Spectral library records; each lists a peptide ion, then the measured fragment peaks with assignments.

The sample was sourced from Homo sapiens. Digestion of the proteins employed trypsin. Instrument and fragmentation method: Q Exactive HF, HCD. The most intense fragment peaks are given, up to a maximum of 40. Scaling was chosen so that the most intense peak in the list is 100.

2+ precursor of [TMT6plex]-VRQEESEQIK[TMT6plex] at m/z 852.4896
138.055 7
155.126 12
173.150 8
186.153 7
230.170 55 tag ion
230.176 4
301.244 6 a1
329.239 6 b1
376.275 27 y1
443.318 8
468.313 5 b2-NH3
485.340 6 b2
489.360 10 y2
608.312 5 b8^2+
617.418 7 y3
725.414 5 b4-NH3
742.440 6 b4
775.428 8
822.471 5
833.491 6 y5
843.485 10 p-H2O^2+
843.975 33 p-NH3^2+
854.458 6 b5-NH3
871.483 8 b5
1059.562 8 a7
1070.530 5 b7-NH3
1087.559 12 b7
1187.621 4 a8
1198.592 8 b8-NH3
1215.616 7 b8
1300.705 14 a9
1328.698 5 b9
1346.711 13
1474.804 6
1489.815 6
1515.801 5
1531.831 13
1532.826 23
1548.847 5
1549.850 100
P(correct): 99%

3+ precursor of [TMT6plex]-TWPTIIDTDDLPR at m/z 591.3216
110.072 20
120.081 73
136.076 27
158.092 12 y1-NH3
175.119 36 y1
183.149 31 int LP-CO
211.144 24 int LP
217.082 13 int DT
230.170 64 tag ion
230.177 23
245.155 11
255.145 48 y2-NH3
272.172 31 y2
282.181 37
293.681 18
313.207 11
331.218 59 b1
376.276 60
384.297 16
385.256 67 y3
391.742 10
447.135 10 int DTDD
489.303 24 a2
490.319 25
500.283 38 y4
517.297 100 b2
539.339 12
589.387 33
655.360 15
671.372 20
687.403 16 a4
697.387 63 b4-H2O
702.472 14
715.398 54 b4
716.357 34 y6
773.509 14
800.486 21 a5
828.482 11 b5
831.384 38 y7
944.469 15 y8
P(correct): 99%

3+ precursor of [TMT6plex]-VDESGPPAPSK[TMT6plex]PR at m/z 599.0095
110.072 13
173.150 9
175.119 14 y1
186.153 6
188.160 7
230.170 100 tag ion
230.177 21
248.181 8
272.172 13 y2
301.244 10 a1
321.668 10
329.238 10 b1
376.276 18
407.261 11 y5^2+
444.266 28 b2
457.298 7
491.306 8 y7^2+
514.320 6
539.833 12 y8^2+
542.350 9 int PSK[TMT6plex]
545.314 6 a3
566.825 12
568.344 7 y9^2+
573.309 16 b3
611.859 6 y10^2+
642.330 6 b4-H2O
660.340 18 b4
699.351 9 b5-H2O
717.362 79 b5
796.487 13 y5-NH3
813.515 32 y5
819.447 7
819.948 8
820.951 9
884.552 9 y6
981.605 31 y7
1039.508 7
1040.509 10
1042.516 8
1078.657 6 y8
P(correct): 99%

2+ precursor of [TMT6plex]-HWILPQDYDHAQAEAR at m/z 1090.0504
110.072 17 Imm-H
138.055 15
158.092 4 y1-NH3
173.150 18
175.119 11 y1
175.156 4
176.160 5
186.153 5
209.103 8 int HA
209.302 23
226.118 4 int PQ
230.170 100 tag ion
230.176 10
246.156 15 y2
272.176 6
319.151 6
339.233 27 a1
341.146 4 int PQD
367.229 84 b1
509.319 6
525.314 22 a2
553.308 59 b2
557.266 3 y5-NH3
574.294 6 y5
619.234 7 int PQDYD
638.396 8 a3
645.331 4 y6
665.408 6
666.393 34 b3
756.296 7 int PQDYDH
779.476 16 b4
782.390 58 y7
827.330 7
1060.480 15 y9
1397.703 4 b9
1400.616 13 y12
1401.620 16 y12 isotope
1514.709 5
1720.353 3
1731.230 3
P(correct): 99%

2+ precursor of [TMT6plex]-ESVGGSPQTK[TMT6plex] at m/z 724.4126
115.087 4
173.150 5
175.119 8
176.160 7
186.153 5
188.160 11
209.366 12
226.118 5 int PQ
230.170 100 tag ion
230.176 6
247.197 4
273.212 3
331.218 15 a1
344.213 7
358.228 5
359.213 24 b1
376.276 28 y1
428.234 4 b2-H2O
446.245 29 b2
477.323 14 y2
517.318 15 a3
545.314 13 b3
602.334 10 b4
659.356 14 b5
674.329 7
702.434 28 y4
715.405 5 p-H2O^2+
718.393 16 a6
746.388 26 b6
773.471 9
789.467 7 y5
846.487 6 y6
903.510 15 y7
971.496 5 b8
1002.577 4 y8
1089.613 7 y9
1090.552 5
1289.691 12
1290.690 20
1293.700 8
P(correct): 99%

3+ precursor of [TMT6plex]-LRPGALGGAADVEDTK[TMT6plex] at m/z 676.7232
187.108 12
230.170 53 tag ion
343.254 6 b1
348.739 10
376.276 34 y1
405.282 12
439.277 6 b7-NH3^2+
457.333 7
467.787 8 b8-NH3^2+
476.300 16 b8^2+
477.323 76 y2
482.329 11 b2-NH3
497.822 30
499.356 7 b2
511.819 21 b9^2+
533.340 8
547.337 8 b10^2+
568.859 9
592.351 34 y3
604.851 100 b11^2+
636.403 9 b4-NH3
679.445 8
703.382 9 y4-H2O
707.440 26 b5-NH3
721.393 32 y4
809.556 7
820.460 16 y5
820.524 8 b6-NH3
934.568 9 b8-NH3
935.483 9 y6
936.017 8
951.593 10 b8
994.636 15 a9
1022.631 7 b9
1051.569 7
1054.578 7
1065.673 8
1136.710 8
1191.669 7 b11-NH3
1208.696 32 b11
P(correct): 99%